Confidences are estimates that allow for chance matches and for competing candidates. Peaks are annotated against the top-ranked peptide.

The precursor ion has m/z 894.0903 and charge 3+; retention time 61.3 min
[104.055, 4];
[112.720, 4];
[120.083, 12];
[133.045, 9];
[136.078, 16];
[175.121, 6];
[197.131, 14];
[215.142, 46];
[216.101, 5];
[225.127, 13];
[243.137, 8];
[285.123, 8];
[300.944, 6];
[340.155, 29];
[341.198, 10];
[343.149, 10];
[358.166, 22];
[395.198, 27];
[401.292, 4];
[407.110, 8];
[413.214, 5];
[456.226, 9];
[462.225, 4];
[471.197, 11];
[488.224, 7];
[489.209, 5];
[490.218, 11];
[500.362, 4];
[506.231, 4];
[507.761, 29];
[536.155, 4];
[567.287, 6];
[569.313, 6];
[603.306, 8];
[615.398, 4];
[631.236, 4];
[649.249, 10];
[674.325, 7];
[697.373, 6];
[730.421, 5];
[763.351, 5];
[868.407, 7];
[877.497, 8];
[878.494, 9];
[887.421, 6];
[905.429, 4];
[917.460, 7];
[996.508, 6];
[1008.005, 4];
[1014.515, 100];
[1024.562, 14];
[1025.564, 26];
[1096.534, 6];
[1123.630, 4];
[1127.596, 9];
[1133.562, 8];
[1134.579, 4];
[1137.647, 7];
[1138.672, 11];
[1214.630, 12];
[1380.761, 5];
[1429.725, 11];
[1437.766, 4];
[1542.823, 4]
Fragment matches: 341.198 y3 +GHK, 456.226 y4 +D, 569.313 y5 +I, 697.373 y6 +Q, 917.460 y8 +GY, 1014.515 y9 +P, 507.761 y9++, 1127.596 y10 +L, 1214.630 y11 +S, 1429.725 y13 +SQ, 1542.823 y14 +L, 1096.534 y19++, 243.137 b2 +EI, 358.166 b3 +D, 489.209 b4 +M, 996.508 y9-H2O, 1008.005 y18-NH3++, 225.127 b2-H2O, 340.155 b3-H2O, 471.197 b4-H2O, 631.236 b5-H2O, 215.142 a2, 216.101 internal-SQ, 343.149 internal-PMN, 407.110 internal-DMC[+57.0215], 490.218 internal-PMNF, 603.306 internal-PMNFL, 674.325 internal-PGYQID, 104.055 imm(M), 120.083 imm(F), 133.045 imm(C(cam)), 136.078 imm(Y)
Proposed peptides:
- EIDMC[+57.0215]PMNFLSQSLPGYQIDGHK, probability 99%
Elemental formula: C116H178N30O37S3; Precursor mass error: +13.4 ppm; Matched intensity: 65%; Protein: Transcriptional regulator ZurR (zur, A0A1D2K7K0); Position in protein: 104-126; Stretches of unproven order: E1-I2, C5-F9, S11-Q12, G16-Y17, G21-K23
Likely interfering peptide: ADYGGGQIFFDDVLIR/2 at m/z 893.46, with 175.121 y1, 401.292 y3, 500.362 y4, 730.421 y6, 1024.562 y8, 1137.647 y9

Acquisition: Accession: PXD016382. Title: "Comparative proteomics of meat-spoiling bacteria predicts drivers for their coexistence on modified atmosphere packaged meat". Conditions of this sample: material: bacterial cells; medium: meat simulation medium; time: exponential growth phase. The proteins were cleaved with trypsin. These are HCD spectra acquired on Q Exactive HF-X.